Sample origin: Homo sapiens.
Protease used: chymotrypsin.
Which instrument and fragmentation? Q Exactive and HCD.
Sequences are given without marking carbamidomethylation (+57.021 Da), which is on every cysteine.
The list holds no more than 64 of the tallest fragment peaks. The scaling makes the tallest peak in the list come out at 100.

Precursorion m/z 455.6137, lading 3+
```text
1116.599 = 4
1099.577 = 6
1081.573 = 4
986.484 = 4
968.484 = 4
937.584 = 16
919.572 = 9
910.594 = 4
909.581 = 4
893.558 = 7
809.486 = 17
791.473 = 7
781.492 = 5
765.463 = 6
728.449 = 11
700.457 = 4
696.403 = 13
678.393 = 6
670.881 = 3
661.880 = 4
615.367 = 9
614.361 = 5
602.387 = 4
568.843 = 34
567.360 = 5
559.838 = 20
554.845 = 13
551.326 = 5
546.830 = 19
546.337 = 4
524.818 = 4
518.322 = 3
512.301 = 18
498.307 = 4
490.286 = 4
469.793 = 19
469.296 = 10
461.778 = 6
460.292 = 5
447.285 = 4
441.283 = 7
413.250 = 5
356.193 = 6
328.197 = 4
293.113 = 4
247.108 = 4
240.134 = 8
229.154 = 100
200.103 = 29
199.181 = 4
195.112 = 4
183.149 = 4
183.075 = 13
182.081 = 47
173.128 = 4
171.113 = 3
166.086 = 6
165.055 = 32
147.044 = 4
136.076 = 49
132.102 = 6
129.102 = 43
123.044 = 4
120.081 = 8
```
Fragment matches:
m/z 132.102: y1 +L
m/z 229.154: y2 +P
m/z 200.103: b2 +AQ
m/z 328.197: b3 +K
m/z 441.283: b4 +I
m/z 413.250: b7^2 +EVR
m/z 469.793: b8^2 +I
m/z 518.322: b9^2 +P
m/z 568.843: b10^2 +T
m/z 183.075: b2-NH3
m/z 559.838: b10-H2O^2
m/z 498.307: internal-IEVR
Best hit: AQKIEVRIPTPL, 99%
PTMs: none; Calculated mass: 1363.8187 Da; Precursor mass error: +0.4 ppm; Explained intensity: 33%; Backbone bonds with an ion: 8 of 11; From protein: AP-2 complex subunit mu (AP2M1, Q96CW1); Position in protein: 317-328; Neutral mass: 1363.819 Da; Order not shown by the fragments: A1-Q2, E5-R7